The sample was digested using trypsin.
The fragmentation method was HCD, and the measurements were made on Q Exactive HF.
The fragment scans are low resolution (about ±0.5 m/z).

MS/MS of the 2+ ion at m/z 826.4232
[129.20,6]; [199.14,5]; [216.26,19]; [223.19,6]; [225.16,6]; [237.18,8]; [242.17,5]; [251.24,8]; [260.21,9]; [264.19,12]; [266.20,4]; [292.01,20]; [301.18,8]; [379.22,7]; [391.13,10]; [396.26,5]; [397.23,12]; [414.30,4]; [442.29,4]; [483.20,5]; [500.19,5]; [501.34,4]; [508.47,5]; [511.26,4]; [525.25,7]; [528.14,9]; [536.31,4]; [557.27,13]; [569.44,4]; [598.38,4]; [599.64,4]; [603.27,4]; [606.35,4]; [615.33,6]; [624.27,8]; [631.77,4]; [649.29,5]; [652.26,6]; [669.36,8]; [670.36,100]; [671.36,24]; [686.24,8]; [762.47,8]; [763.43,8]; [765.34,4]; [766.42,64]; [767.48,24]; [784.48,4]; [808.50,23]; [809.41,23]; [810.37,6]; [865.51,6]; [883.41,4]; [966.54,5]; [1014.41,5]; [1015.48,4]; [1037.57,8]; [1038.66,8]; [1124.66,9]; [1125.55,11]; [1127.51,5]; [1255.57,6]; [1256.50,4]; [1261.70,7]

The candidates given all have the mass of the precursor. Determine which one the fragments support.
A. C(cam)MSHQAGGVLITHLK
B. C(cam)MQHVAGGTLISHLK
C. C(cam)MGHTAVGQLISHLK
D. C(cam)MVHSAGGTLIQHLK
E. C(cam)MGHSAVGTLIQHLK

D

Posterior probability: 99%
Assignments:
  242.17 y2-18
  260.21 y2
  264.19 a2
  292.01 b2
  379.22 y3-18
  391.13 b3
  397.23 y3
  500.19 a4
  525.25 y4
  528.14 b4
  615.33 b5
  686.24 b6
  883.41 b9-18
  966.54 y9
  1014.41 b10
  1037.57 y10
  1124.66 y11
  1127.51 b11
  1255.57 b12
  1256.50 b12 13C
  1261.70 y12